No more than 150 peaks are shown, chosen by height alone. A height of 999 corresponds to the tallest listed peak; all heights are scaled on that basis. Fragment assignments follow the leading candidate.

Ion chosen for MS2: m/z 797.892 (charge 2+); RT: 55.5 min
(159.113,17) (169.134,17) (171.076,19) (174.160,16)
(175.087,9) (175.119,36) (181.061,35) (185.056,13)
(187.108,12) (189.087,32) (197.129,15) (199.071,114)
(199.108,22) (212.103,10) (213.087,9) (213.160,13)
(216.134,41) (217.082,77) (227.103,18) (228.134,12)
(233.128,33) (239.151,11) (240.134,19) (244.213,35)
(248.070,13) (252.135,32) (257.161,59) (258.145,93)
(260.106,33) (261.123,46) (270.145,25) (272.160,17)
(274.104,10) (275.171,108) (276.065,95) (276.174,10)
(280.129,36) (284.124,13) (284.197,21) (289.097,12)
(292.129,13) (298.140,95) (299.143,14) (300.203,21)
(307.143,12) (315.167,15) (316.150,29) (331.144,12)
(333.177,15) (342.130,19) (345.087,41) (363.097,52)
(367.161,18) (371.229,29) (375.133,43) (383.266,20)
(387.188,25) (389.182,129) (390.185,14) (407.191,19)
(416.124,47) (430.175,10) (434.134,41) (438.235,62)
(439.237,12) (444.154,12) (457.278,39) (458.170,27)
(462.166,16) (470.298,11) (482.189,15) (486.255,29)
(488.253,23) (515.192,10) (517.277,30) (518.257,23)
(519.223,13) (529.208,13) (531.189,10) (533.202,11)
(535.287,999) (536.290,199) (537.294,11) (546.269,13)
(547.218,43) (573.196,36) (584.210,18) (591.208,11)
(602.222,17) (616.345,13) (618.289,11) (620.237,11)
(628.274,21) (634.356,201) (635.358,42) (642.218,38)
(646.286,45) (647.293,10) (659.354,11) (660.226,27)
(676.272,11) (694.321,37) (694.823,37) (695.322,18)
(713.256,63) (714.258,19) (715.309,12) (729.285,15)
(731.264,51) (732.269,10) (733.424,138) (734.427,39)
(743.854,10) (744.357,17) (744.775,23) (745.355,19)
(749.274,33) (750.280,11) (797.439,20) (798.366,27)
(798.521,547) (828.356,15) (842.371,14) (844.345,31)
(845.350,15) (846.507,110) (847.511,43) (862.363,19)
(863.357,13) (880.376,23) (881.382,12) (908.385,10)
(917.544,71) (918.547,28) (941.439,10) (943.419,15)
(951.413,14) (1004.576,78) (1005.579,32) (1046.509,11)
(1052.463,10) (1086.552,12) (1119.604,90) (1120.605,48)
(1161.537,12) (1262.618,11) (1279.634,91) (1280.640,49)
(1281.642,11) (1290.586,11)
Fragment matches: 275.17 [y2], 438.24 [y3], 535.29 [y4], 634.36 [y5], 733.42 [y6], 846.51 [y7], 917.54 [y8], 1004.58 [y9], 1119.60 [y10], 1279.63 [y11], 217.08 [b2], 316.15 [b3], 591.21 [b5], 749.27 [b7], 862.36 [b8], 257.16 [y2-18], 258.15 [y2-17], 517.28 [y4-18], 518.26 [y4-17], 1262.62 [y11-17], 199.07 [b2-18], 298.14 [b3-18], 458.17 [b4-18], 573.20 [b5-18], 660.23 [b6-18], 731.26 [b7-18], 844.35 [b8-18], 943.42 [b9-18], 189.09 [a2], 159.11 [int(SV-28)], 169.13 [int(VP-28)], 187.11 [int(SV)], 197.13 [int(VP)], 213.16 [int(IV)], 233.13 [int(PY-28)], 248.07 [int(C[Carbamidomethyl]D-28)], 260.11 [int(VC[Carbamidomethyl])], 261.12 [int(PY)], 272.16 [int(SAI)], 274.10 [int(DSA)], 276.07 [int(C[Carbamidomethyl]D)], 284.20 [int(AIV)], 292.13 [int(YQ)], 345.09 [int(C[Carbamidomethyl]DS-18)], 363.10 [int(C[Carbamidomethyl]DS)], 371.23 [int(SAIV)], 375.13 [int(VC[Carbamidomethyl]D)], 383.27 [int(AIVV)], 387.19 [int(DSAI)], 389.18 [int(PYQ)], 434.13 [int(C[Carbamidomethyl]DSA)], 462.17 [int(SVC[Carbamidomethyl]D)], 488.25 [int(VPYQ)], 276.17 [y2+i], 299.14 [b3-18+i], 390.19 [int(PYQ)+i], 439.24 [y3+i], 536.29 [y4+i], 537.29 [y4+2i], 635.36 [y5+i], 732.27 [b7-18+i], 734.43 [y6+i], 750.28 [b7+i], 845.35 [b8-18+i], 847.51 [y7+i], 918.55 [y8+i], 1005.58 [y9+i], 1120.61 [y10+i], 1280.64 [y11+i], 1281.64 [y11+2i]
Peptide: ESVC[Carbamidomethyl]DSAIVVPYQK [firm, 99%]
Elemental formula: C69H111N17O24S; Cleavages seen: 11 of 13; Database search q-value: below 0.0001; Protein match: Uncharacterized protein (EHI_059830, C4M342); Location: 694-707; Taxon: Entamoeba histolytica; Residues the ladder does not order: E1-S2, Q13-K14

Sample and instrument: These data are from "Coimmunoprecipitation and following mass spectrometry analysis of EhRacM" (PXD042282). Sample organism: Entamoeba histolytica HM-1:IMSS. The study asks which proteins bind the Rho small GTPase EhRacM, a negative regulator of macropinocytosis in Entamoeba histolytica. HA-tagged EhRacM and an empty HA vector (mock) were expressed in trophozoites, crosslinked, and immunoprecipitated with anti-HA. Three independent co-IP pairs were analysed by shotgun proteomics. Conditions of this sample: strain: HM-1:IMSS; material: trophozoites; genotype: HA-EhRacM overexpression; treatment: DSP crosslinking; medium: BIS medium; extract: anti-HA co-immunoprecipitation eluate. Enzyme: trypsin. The instrument used was Orbitrap Fusion Lumos.